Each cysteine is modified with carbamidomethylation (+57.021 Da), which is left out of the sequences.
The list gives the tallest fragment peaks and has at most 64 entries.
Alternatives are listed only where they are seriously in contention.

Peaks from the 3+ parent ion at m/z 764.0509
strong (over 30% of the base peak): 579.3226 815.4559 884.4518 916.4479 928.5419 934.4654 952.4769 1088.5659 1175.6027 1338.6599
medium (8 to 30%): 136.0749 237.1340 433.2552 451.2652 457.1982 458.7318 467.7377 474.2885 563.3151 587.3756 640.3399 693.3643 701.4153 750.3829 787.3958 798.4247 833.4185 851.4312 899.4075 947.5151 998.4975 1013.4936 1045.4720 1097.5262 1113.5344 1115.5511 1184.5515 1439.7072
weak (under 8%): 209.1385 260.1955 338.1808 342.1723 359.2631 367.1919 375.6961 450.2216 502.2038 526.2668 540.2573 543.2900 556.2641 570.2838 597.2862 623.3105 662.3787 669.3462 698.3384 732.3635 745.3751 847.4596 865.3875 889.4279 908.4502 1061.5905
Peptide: HVTIQNGTTYSCINNIDVLK
Assignment confidence: 0.99
Modified residues: only the fixed ones
Elemental formula: C98H160N28O33S
Monoisotopic mass: 2289.1423 Da
Precursor mass error: -5.0 ppm
Share of listed intensity explained: 68%
Bonds covered: 17 of 19
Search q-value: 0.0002
Fragment matches: Y immonium 136.0749; a2+ 209.1385; b2+ 237.1340; y2+ 260.1955; b3+ 338.1808; int INN 342.1723; y3+ 359.2631; b7++ 375.6961; b4-H2O+ 433.2552; b4+ 451.2652; int NNID 457.1982; b9-H2O++ 467.7377; y4+ 474.2885; int CINN 502.2038; b5+ 579.3226; y5+ 587.3756; b6+ 693.3643; y6+ 701.4153; b7+ 750.3829; y7-NH3+ 798.4247; y7+ 815.4559; b8-H2O+ 833.4185; b8+ 851.4312; y8+ 928.5419; b9-H2O+ 934.4654; b9+ 952.4769; y9+ 1088.5659; b10-H2O+ 1097.5262; b10+ 1115.5511; y10+ 1175.6027; b11-H2O+ 1184.5515; y11+ 1338.6599; y12+ 1439.7072

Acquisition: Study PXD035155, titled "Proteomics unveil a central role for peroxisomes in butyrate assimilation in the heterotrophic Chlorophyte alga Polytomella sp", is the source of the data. The sample was taken from Polytomella sp. SAG 198.80. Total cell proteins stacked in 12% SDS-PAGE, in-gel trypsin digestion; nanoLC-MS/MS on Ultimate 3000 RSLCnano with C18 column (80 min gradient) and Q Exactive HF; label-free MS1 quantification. Sample conditions: strain: SAG 198.80; material: cells; medium: HAP medium with acetate (1 gC/L); time: exponential growth phase. The protein sample was treated with trypsin for digestion. Analysis was carried out on Q Exactive HF.